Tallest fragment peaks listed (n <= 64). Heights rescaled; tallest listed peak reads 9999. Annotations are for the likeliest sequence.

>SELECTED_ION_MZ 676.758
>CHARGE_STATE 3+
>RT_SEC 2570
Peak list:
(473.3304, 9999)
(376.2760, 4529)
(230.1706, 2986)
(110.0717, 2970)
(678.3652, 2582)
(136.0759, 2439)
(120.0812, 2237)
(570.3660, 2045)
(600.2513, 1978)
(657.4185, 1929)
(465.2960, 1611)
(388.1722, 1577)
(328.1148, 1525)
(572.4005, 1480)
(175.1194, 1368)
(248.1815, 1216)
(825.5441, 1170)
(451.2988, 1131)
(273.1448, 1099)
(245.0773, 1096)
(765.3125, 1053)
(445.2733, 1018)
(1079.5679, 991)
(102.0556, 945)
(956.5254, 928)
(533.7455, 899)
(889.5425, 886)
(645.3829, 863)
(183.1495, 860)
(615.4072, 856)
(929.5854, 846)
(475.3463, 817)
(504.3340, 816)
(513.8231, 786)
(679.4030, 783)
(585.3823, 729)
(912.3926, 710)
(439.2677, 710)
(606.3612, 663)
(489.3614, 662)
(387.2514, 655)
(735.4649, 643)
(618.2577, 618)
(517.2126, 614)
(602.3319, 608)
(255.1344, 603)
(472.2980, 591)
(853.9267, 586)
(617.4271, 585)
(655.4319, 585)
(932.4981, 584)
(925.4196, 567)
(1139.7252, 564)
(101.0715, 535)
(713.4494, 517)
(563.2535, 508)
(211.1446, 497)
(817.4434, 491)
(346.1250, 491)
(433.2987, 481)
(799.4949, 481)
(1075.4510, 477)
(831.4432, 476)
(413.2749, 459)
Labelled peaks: whole tag at 230.1706; y1 at 376.2760; b3²⁺ at 387.2514; y6-CH4SO²⁺ at 413.2749; y6²⁺ at 445.2733; b5²⁺ at 465.2960; y2 at 475.3463; b6²⁺ at 513.8231; b7²⁺ at 570.3660; y4-CH4SO at 615.4072; y4 at 679.4030; y6-CH4SO at 825.5441; y6 at 889.5425; b5 at 929.5854; b7 at 1139.7252
Candidates:
#1 (tmt)-K(tmt)ADGVPLPIGM(ox)VK(tmt) (confidence 99%)
Modifications: a TMT 6/10/11-plex tag on the N-terminus, a TMT 6/10/11-plex tag on K1, oxidation on M11 and a TMT 6/10/11-plex tag on K13 | Chemical formula: C84[13C]12H165N18[15N]3O23S | Matched intensity: 26% | Bond coverage: 7 of 12 | Protein match: Intercellular adhesion molecule 1 (Icam1, Q00238) | Location: 445-457 | Taxon: Rattus norvegicus | Order taken from the database: K1-D3, G4-V5, P8-I9, G10-M11

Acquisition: Sample source (organism): Rattus norvegicus. Experimental condition: material: adenohypophysis; multiplexed conditions: negative control and GnRH (gonadorelin) treated. Proteins were subjected to digestion with trypsin. For these measurements the instrument was Q Exactive HF and fragmentation was done by HCD.